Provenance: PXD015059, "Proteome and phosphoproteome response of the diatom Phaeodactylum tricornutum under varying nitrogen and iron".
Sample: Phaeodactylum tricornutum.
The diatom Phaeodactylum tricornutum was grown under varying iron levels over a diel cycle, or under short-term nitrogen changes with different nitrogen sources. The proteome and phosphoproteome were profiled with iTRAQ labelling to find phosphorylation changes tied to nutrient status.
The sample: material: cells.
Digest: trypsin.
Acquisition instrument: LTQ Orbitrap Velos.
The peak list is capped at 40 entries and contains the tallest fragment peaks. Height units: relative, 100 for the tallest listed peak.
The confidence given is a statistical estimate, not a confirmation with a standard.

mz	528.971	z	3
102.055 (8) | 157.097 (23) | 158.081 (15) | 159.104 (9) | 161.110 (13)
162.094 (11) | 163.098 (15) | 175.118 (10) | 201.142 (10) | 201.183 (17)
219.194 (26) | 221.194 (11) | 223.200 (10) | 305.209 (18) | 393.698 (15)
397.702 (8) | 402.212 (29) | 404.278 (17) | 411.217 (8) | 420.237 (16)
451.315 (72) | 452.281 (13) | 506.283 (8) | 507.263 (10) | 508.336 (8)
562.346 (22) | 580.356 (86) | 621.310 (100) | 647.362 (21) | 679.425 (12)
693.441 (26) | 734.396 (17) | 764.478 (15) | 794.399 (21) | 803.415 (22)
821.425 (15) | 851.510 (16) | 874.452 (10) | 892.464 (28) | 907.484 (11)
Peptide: (+304.21)-DSNISALEK(+304.21) (99%)
PTMs: an iTRAQ 8-plex tag on the N-terminus and an iTRAQ 8-plex tag on K9; Monoisotopic mass: 1583.8980 Da; Intensity explained: 59%; Bonds covered: 8 of 8; Protein match: Uncharacterized protein (PHATRDRAFT_42958, B7FQ54); Observed mass: 1583.891 Da; Residues whose order the peaks leave open: none
Fragment matches:
mz,ion
102.055,imm(E)
305.209,tag ion
420.237,b1
451.315,y1
507.263,b2
562.346,y2-H2O
580.356,y2
621.310,b3
693.441,y3
734.396,b4
764.478,y4
803.415,b5-H2O
821.425,b5
851.510,y5
874.452,b6-H2O
892.464,b6